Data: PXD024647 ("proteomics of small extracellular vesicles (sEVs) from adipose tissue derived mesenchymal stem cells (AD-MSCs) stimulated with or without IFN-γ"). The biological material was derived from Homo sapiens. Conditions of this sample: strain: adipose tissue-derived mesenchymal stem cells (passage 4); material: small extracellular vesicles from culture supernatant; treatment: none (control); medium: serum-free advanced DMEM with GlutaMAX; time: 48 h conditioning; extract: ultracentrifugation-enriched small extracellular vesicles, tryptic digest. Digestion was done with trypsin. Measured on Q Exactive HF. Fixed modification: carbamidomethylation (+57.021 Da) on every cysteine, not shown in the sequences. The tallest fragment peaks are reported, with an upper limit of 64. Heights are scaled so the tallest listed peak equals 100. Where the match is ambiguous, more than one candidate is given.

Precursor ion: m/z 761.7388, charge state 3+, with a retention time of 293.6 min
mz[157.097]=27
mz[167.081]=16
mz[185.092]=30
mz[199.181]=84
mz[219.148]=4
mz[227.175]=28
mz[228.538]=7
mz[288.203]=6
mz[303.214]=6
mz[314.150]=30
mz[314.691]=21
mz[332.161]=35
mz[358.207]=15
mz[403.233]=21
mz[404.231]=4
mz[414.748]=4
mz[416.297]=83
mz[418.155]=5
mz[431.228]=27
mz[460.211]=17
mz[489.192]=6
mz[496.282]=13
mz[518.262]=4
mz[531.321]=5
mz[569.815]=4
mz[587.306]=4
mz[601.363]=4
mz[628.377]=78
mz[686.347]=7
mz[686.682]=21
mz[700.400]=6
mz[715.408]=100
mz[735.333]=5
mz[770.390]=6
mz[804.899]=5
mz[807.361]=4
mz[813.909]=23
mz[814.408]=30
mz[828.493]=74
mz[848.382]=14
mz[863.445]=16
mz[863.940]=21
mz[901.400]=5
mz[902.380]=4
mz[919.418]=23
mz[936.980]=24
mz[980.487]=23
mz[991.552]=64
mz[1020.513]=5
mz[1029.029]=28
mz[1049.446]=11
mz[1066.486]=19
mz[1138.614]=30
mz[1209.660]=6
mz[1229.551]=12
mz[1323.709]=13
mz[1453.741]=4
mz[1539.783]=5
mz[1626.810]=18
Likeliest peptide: LLPSFVSSENAFYLSPDIRK
Certainty: almost certain, 99%
PTMs: none | Formula: C106H163N25O31 | Precursor mass error: -0.0 ppm | From protein: Collagen alpha-3(VI) chain (COL6A3, P12111) | Position in protein: 2815-2834 | Protein's organism: Homo sapiens | Measured neutral mass: 2282.195 Da | Residues whose order the peaks leave open: S8-E9, R19-K20
Interpreted peaks: 303.214 y2+; 416.297 y3+; 531.321 y4+; 628.377 y5+; 314.691 y5++; 715.408 y6+; 358.207 y6++; 828.493 y7+; 414.748 y7++; 991.552 y8+; 496.282 y8++; 1138.614 y9+; 569.815 y9++; 1209.660 y10+; 1323.709 y11+; 1539.783 y13+; 770.390 y13++; 1626.810 y14+; 813.909 y14++; 863.445 y15++; 936.980 y16++; 980.487 y17++; 1029.029 y18++; 686.347 y18+++; 227.175 b2+; 804.899 y14-H2O++; 1020.513 y18-NH3++; 199.181 a2+; 157.097 internal PS-CO; 167.081 internal PS-H2O; 185.092 internal PS; 314.150 internal PSF-H2O; 332.161 internal PSF; 418.155 internal SSEN; 431.228 internal PSFV; 518.262 internal PSFVS; 814.408 y14++ M+1; 863.940 y15++ M+1